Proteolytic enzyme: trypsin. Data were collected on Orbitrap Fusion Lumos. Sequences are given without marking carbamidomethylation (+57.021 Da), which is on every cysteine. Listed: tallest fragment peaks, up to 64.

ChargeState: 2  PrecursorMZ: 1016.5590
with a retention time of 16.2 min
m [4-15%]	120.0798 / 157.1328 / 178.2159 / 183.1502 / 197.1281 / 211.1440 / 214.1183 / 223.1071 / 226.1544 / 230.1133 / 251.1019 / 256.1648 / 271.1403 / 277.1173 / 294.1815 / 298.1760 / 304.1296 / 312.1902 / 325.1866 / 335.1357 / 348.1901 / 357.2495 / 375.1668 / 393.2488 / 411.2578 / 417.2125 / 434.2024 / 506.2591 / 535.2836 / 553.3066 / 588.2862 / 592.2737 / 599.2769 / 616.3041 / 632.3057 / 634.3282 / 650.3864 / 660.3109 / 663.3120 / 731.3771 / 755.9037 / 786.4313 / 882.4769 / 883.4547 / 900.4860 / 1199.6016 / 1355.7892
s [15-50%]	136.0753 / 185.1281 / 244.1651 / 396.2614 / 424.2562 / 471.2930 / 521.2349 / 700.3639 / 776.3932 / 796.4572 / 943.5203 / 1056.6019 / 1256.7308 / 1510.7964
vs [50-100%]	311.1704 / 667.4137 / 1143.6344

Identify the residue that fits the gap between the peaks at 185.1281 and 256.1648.
A difference of 71.0367 is observed; it matches alanine (A), residue mass 71.0371.

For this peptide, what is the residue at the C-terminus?
That is lysine (K).

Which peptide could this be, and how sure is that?
IAASYGNVISIFEPVNLPK
ID confidence: almost certain
Other possibilities: -

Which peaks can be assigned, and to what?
{"120.08": "immonium F", "136.08": "immonium Y", "157.13": "a(2)", "183.15": "internal LP-CO", "185.13": "b(2)", "197.13": "internal PV", "211.14": "internal LP", "214.12": "internal NV", "223.11": "internal SY-CO", "226.15": "y(2)-H2O", "230.11": "internal AAS", "244.17": "y(2)", "251.10": "internal SY", "256.16": "b(3)", "271.14": "internal GNV", "277.12": "internal FE", "311.17": "internal PVN", "325.19": "b(4)-H2O", "335.14": "internal YGN", "348.19": "internal SIF", "357.25": "y(3)", "424.26": "internal PVNL", "434.20": "internal YGNV", "471.29": "y(4)", "506.26": "b(5)", "650.39": "y(6)-NH3", "667.41": "y(6)", "776.39": "b(8)", "796.46": "y(7)", "943.52": "y(8)", "1056.60": "y(9)", "1143.63": "y(10)", "1256.73": "y(11)", "1355.79": "y(12)"}

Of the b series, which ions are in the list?
b2, b3, b5 and b8.

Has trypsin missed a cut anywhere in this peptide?
No site was missed.

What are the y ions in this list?
y2, y3, y4, y6, y7, y8, y9, y10, y11 and y12.